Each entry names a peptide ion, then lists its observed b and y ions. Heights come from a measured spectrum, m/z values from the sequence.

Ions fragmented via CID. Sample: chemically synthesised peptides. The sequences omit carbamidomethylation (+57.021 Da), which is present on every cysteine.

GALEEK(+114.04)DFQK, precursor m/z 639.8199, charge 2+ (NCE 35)
242.1499 10 b3
275.1714 8 y2
371.1925 10 b4
422.2398 36 y3
454.7272 6 y6++
500.2351 10 b5
502.7378 3 b8++
519.2485 16 y7++
537.2667 49 y4
566.7671 13 b9++
575.7906 100 y8++
611.3091 26 y9++
742.3730 27 b6
779.4046 51 y5
857.4000 25 b7
908.4472 79 y6
1004.4683 23 b8
1037.4899 40 y7
1132.5270 45 b9
1150.5739 4 y8

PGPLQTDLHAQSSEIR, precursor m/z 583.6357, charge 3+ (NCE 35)
175.1190 1 y1
252.1343 2 b3
288.2030 28 y2
365.2183 3 b4
464.2358 9 y8++
480.2509 15 b9++
493.2769 4 b5
504.2776 4 y4
515.7695 8 b10++
520.7778 100 y9++
578.2913 10 y10++
591.3097 7 y5
623.3148 4 b12++
628.8151 14 y11++
666.8307 1 b13++
692.8444 12 y12++
709.3515 55 b7
719.3682 14 y6
731.3521 30 b14++
749.3864 6 y13++
787.8941 2 b15++
790.4053 26 y7
797.9128 18 y14++
822.4356 5 b8
826.4235 18 y15++
959.4945 3 b9

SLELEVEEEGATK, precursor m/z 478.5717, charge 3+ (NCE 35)
201.1234 39 b2
317.6558 4 y6++
330.1660 8 b3
376.2191 12 y4
382.1771 12 y7++
431.7113 16 y8++
443.2500 14 b4
505.2617 12 y5
552.7746 10 y10++
572.2926 55 b5
617.2959 100 y11++
634.3043 31 y6
671.3610 39 b6
673.8380 4 y12++
763.3469 16 y7
800.4036 12 b7
862.4153 2 y8
929.4462 4 b8

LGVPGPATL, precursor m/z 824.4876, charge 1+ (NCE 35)
401.2395 3 y4
424.2554 3 b5
555.3137 100 y6
592.3453 3 b7
654.3821 3 y7
693.3930 7 b8

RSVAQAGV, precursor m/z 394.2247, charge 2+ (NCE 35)
118.0863 13 y1
175.1077 45 y2
244.1404 4 b2
246.1448 58 y3
271.6559 5 b5++
307.1745 13 b6++
335.6852 72 b7++
343.2088 10 b3
374.2034 43 y4
414.2459 17 b4
445.2405 8 y5
542.3045 91 b5
544.3090 5 y6
613.3416 100 b6
631.3409 1 y7
670.3631 89 b7

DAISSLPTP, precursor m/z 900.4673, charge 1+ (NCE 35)
300.1554 2 b3
314.1711 17 y3
387.1874 4 b4
427.2551 5 y4
474.2195 5 b5
587.3035 100 b6
601.3192 9 y6
684.3563 2 b7
714.4033 4 y7
785.4039 49 b8

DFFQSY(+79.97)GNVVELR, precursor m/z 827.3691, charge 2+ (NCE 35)
263.1026 6 b2
288.2030 20 y2
365.2163 3 y6++
393.7271 3 y7++
410.1711 22 b3
417.2456 61 y3
515.2419 6 y8++
516.3140 81 y4
538.2296 14 b4
615.3824 23 y5
622.7872 47 y10++
625.2617 15 b5
696.3214 93 y11++
729.4254 26 y6
769.8556 64 y12++
786.4468 100 y7
868.2913 18 b6
925.3128 14 b7
1029.4764 36 y8
1039.3557 20 b8
1116.5085 94 y9
1138.4241 68 b9
1237.4926 62 b10
1244.5671 3 y10
1366.5352 15 b11
1391.6355 37 y11
1479.6191 27 b12

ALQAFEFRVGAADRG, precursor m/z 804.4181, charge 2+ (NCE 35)
232.1404 15 y2
313.1870 14 b3
323.1694 2 y7++
347.1674 5 y3
384.2242 9 b4
401.2199 8 y8++
418.2045 8 y4
474.7541 54 y9++
482.2560 2 b8++
489.2416 7 y5
531.2925 8 b5
531.7902 4 b9++
539.2755 4 y10++
546.2631 38 y6
560.3009 3 b10++
595.8195 7 b11++
612.8096 9 y11++
631.3380 1 b12++
645.3315 44 y7
648.3282 23 y12++
660.3351 16 b6
688.8515 13 b13++
712.3575 28 y13++
766.9020 65 b14++
768.8995 36 y14++
807.4036 2 b7
948.5010 30 y9
963.5047 31 b8
1062.5731 23 b9
1077.5436 6 y10
1119.5946 8 b10
1190.6317 15 b11
1224.6119 3 y11
1261.6688 12 b12
1295.6492 2 y12
1376.6957 100 b13
1423.7076 3 y13

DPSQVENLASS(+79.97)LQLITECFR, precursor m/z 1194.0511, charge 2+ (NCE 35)
428.1776 3 b4
482.2180 16 y3
527.2460 6 b5
611.2606 15 y4
656.2886 4 b6
673.8123 1 y10++
712.3083 100 y5
752.8469 3 y12++
770.3315 4 b7
825.3923 35 y6
866.4104 6 y14++
883.4156 17 b8
930.9317 2 y15++
938.4764 45 y7
954.4527 34 b9
980.4659 2 y16++
1041.4847 3 b10
1044.4952 3 y17++
1066.5350 18 y8
1088.0112 3 y18++
1136.5376 45 y19++
1179.6190 6 y9
1321.5671 2 b12
1346.6174 7 y10
1433.6494 14 y11
1449.6257 10 b13
1504.6865 15 y12
1562.7098 9 b14
1617.7706 4 y13
1675.7938 28 b15
1731.8136 7 y14
1776.8416 4 b16
1905.8842 2 b17
1959.9246 2 y16

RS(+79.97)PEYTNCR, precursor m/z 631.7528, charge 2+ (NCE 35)
324.1068 56 b2
335.1496 5 y2
449.1925 6 y3
470.2031 2 y7++
544.6970 1 b8++
550.2021 23 b4
553.7023 2 y8++
713.2654 30 b5
842.3461 1 y6
928.3560 2 b7
939.3989 100 y7
1088.3867 5 b8
1106.3972 2 y8

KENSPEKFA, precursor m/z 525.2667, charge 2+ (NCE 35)
237.1234 37 y2
258.1448 4 b2
365.2183 12 y3
372.1878 3 b3
407.2087 2 b7++
459.2198 13 b4
480.7429 100 b8++
494.2609 3 y4
556.2725 3 b5
591.3137 18 y5
678.3457 6 y6
685.3151 35 b6
792.3887 13 y7
813.4101 74 b7
921.4312 21 y8

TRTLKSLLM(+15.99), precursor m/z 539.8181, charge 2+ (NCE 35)
166.0532 34 y1
236.6475 9 b4++
258.1561 9 b2
279.1373 47 y2
359.2037 3 b3
392.2214 12 y3
400.7531 16 b7++
457.2951 100 b8++
472.2878 38 b4
479.2534 19 y4
489.2943 19 y8++
600.3828 88 b5
607.3484 6 y5
687.4148 12 b6
720.4324 3 y6
800.4988 53 b7
821.4801 12 y7
913.5829 81 b8

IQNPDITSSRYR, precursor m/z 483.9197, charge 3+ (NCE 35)
242.1499 29 b2
356.1928 7 b3
441.7432 19 y7++
499.2567 2 y8++
547.7831 71 y9++
568.2725 2 b5
604.8046 100 y10++
668.8339 46 y11++

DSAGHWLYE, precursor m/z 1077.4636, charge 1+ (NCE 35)
468.1837 12 b5
610.2871 4 y4
654.2631 46 b6
747.3461 6 y5
767.3471 89 b7
804.3675 6 y6
875.4046 6 y7
930.4105 100 b8
962.4366 18 y8